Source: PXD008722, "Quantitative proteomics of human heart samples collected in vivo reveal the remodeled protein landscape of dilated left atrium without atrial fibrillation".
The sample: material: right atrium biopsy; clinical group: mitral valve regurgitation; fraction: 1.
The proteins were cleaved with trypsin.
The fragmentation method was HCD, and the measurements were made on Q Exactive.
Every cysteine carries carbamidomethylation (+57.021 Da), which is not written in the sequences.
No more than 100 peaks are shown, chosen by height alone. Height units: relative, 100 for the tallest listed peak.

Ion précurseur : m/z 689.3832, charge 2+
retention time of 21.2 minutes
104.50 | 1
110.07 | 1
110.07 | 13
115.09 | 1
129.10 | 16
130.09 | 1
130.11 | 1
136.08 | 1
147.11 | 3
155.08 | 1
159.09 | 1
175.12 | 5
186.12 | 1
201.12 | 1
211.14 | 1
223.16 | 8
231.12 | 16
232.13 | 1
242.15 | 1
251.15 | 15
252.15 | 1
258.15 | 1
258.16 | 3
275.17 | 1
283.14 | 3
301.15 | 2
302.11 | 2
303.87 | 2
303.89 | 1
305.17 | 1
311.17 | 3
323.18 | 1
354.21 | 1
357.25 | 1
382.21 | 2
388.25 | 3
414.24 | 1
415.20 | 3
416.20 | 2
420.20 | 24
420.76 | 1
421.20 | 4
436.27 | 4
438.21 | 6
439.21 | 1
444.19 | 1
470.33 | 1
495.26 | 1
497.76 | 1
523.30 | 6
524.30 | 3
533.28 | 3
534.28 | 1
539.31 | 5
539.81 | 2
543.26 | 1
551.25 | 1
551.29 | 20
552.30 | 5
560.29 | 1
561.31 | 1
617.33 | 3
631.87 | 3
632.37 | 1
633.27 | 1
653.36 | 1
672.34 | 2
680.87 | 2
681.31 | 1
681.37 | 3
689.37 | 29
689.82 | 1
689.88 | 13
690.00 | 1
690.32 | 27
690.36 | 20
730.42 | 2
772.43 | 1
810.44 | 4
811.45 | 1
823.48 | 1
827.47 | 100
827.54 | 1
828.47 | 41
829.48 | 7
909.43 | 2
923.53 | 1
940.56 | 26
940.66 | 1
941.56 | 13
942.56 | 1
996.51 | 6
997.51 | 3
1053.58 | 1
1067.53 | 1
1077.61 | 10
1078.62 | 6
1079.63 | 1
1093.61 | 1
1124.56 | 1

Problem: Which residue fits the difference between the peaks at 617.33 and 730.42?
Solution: That is a gap of 113.09, so it matches leucine or isoleucine (L/I) (residue mass 113.08).

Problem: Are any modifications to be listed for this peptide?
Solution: No, there is none to report.

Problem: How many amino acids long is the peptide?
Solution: Its length is 12 residues.

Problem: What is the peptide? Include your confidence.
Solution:
- DGKHLPLTNNIR (prob. 99%)

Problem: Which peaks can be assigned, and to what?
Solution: immonium H (110.07), y1+ (175.12), internal GK (186.12), internal LP (211.14), internal HL-CO (223.16), internal HL (251.15), internal HL isotope (252.15), b3-H2O+ (283.14), b3+ (301.15), internal GKH (323.18), y7++ (414.24), b4-H2O+ (420.20), b4-H2O+ isotope (421.20), internal GKHL (436.27), b4+ (438.21), b4+ isotope (439.21), a5+ (523.30), a5+ isotope (524.30), b5-H2O+ (533.28), y9++ (539.31), y9++ isotope (539.81), b5+ (551.29), b5+ isotope (552.30), y5+ (617.33), y11++ (631.87), y11++ isotope (632.37), internal PLTNNI (653.36), p-NH3++ (680.87), p-NH3++ isotope (681.37), y6+ (730.42), y7-NH3+ (810.44), y7-NH3+ isotope (811.45), y7+ (827.47), y7+ isotope (828.47), y7+ 2nd isotope (829.48), y8-NH3+ (923.53), y8+ (940.56), y8+ isotope (941.56), y8+ 2nd isotope (942.56), y9+ (1077.61), y9+ isotope (1078.62), y9+ 2nd isotope (1079.63)

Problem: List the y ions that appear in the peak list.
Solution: y1, y5, y6, y7, y8, y9 and y11.

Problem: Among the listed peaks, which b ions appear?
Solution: b3, b4 and b5.

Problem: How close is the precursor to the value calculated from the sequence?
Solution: From the calculated m/z, 689.3835, an error of -0.4 ppm follows.